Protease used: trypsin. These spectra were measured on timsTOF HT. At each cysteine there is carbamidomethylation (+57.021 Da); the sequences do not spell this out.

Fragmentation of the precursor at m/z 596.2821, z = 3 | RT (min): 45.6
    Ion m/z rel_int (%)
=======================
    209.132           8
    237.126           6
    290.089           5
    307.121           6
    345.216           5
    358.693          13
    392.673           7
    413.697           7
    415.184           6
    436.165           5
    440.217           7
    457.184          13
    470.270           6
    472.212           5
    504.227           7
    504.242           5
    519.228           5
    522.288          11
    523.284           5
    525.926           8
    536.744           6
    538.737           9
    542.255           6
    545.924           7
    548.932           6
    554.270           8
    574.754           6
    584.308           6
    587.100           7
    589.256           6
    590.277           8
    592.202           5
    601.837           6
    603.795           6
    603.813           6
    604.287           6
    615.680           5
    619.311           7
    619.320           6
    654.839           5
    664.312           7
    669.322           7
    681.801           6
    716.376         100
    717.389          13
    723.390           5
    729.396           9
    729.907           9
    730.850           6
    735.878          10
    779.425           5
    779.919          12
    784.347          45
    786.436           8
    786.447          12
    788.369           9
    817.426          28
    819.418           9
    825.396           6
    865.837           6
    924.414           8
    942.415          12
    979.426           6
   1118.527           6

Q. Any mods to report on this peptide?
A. Yes, it has oxidation on M5.

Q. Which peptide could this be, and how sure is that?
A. HVVWM[Oxidation]DWTPACQLK (confident, 99%)

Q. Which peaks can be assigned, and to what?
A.
y_5 619.320
y_6 716.376
y_6++ 358.693
y_7 817.426
y_9 1118.527
y_13++ 825.396
b_4 522.288
b_5 669.322
b_6 784.347
b_6++ 392.673
prec-H2O+++ 590.277
internal PACQ 457.184

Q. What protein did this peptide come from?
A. SCP2 domain-containing protein (NEF87_001315, A0ABY6HND2), residues 117 to 130.

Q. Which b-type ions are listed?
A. b4, b5 and b6.

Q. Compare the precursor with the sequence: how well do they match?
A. m/z (calc) = 596.2850; error = -4.8 ppm.